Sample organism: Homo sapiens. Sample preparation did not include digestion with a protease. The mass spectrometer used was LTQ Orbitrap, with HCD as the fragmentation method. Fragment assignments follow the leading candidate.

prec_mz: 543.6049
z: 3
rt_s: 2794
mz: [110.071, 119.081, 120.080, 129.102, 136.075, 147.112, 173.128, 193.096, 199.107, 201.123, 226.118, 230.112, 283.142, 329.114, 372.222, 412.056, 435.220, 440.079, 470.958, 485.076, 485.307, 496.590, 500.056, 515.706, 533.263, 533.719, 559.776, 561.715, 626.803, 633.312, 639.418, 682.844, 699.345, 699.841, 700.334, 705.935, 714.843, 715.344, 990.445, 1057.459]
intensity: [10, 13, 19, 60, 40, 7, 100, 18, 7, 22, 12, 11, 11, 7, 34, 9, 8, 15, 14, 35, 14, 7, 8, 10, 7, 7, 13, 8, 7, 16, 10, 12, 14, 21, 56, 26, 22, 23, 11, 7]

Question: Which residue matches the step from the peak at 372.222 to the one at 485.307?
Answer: Measured gap 113.085 versus residue mass 113.084: a match to leucine or isoleucine (L/I).

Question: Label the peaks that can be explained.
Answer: {"147.112": "y1", "372.222": "y3", "485.307": "y4", "990.445": "y8", "559.776": "y9²⁺", "633.312": "y10²⁺", "714.843": "y11²⁺", "201.123": "b2", "129.102": "y1-H2O", "682.844": "y11-CH4SO²⁺", "173.128": "a2", "120.080": "immonium F", "136.075": "immonium Y", "715.344": "y11²⁺ M+1"}

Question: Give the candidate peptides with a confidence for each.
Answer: SIYFKM[Oxidation]ENDLPQK
Assignment confidence: 99%
Competing matches: none close

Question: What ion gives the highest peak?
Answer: The ion a2 gives the peak at m/z 173.128; it corresponds to the first 2 residues (SI), charge 1+, minus CO.

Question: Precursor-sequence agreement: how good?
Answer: By calculation the m/z is 543.6045, which means an error of +0.8 ppm.